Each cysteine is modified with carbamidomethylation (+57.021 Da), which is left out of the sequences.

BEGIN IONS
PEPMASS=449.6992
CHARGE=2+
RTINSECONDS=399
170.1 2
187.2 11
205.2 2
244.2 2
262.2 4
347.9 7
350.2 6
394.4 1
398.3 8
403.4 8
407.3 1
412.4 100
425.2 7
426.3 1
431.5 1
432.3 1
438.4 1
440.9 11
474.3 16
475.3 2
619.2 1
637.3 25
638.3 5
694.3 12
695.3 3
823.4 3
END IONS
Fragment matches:
205.2 y2 +EG
262.2 y3 +G
425.2 y4 +Y
244.2 b2 +RS
474.3 b4 +TE
637.3 b5 +Y
694.3 b6 +G
347.9 b6 2+
823.4 b7 +E
412.4 b7 2+
187.2 y2-H2O
440.9 prec-H2O 2+
426.3 y4 iso1
475.3 b4 iso1
638.3 b5 iso1
695.3 b6 iso1
Leading candidate: RSTEYGEG
Confidence: 99%
PTMs: none
Theoretical neutral mass: 897.3828 Da
Cleavages seen: 5 of 7
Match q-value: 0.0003
Species: Homo sapiens
Precursor neutral mass: 897.384 Da
Peptide ends: one end was not made by the enzyme
Order taken from the database: R1-S2, T3-E4

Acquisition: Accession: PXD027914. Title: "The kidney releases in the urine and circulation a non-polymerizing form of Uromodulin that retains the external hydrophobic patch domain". The biological material was derived from Homo sapiens. Conditions of this sample: method: Orbitrap Fusion Lumos, chymotrypsin digest, CID. The sample was digested using chymotrypsin. Fragmented by CID. MS2 resolution: low (0.5 m/z tolerance).